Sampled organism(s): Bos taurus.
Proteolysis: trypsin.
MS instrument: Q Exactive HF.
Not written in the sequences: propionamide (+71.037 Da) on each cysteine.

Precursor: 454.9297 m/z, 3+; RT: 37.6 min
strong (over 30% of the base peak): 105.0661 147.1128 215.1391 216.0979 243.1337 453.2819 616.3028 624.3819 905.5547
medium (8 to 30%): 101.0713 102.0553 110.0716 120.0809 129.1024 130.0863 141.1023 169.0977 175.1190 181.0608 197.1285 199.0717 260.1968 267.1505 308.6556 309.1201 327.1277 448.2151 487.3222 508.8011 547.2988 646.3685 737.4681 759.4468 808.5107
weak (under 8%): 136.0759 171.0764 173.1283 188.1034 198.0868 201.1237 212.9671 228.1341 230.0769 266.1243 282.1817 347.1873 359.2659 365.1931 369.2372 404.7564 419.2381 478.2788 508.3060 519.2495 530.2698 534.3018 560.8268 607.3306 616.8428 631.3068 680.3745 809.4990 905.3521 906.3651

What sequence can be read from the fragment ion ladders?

The precursor's neutral mass is 1361.767 Da, given m/z 454.9297 and charge 3+.

y series (read from the C-terminus; start 19.018, water plus a proton):
y1 147.1128: +128.0950 = K
y2 260.1968: +113.0840 = L/I
y3 359.2659: +99.0691 = V
y4 487.3222: +128.0563 = Q
y5 624.3819: +137.0597 = H
y6 737.4681: +113.0862 = L/I
y7 808.5107: +71.0426 = A
y8 905.5547: +97.0440 = P
How far from the last y ion to MH+? 457.22 = an unassigned stretch

Sequence with mass gaps: [457.22]PALHQVLK. L is written for L/I.

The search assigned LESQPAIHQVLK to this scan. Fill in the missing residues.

LESQ weighs 457.217, for the gap of 457.22.
Whole peptide: calculated 1361.767 Da, measured 1361.767.

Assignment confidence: 99%
Labelled peaks:
101.0713,imm Q
102.0553,imm E
110.0716,imm H
129.1024,y1-H2O
130.0863,y1-NH3
141.1023,internal PA-CO
147.1128,y1
169.0977,internal PA
188.1034,internal SQ-CO
198.0868,internal SQ-H2O
215.1391,a2
216.0979,internal SQ
228.1341,internal QV
243.1337,b2
260.1968,y2
266.1243,internal HQ
282.1817,internal PAI
359.2659,y3
365.1931,internal HQV
369.2372,y6^2+
404.7564,y7^2+
419.2381,internal PAIH
453.2819,y8^2+
478.2788,internal IHQV
487.3222,y4
508.8011,y9-NH3^2+
547.2988,internal PAIHQ
560.8268,y10^2+
624.3819,y5
646.3685,internal PAIHQV
737.4681,y6
808.5107,y7
905.5547,y8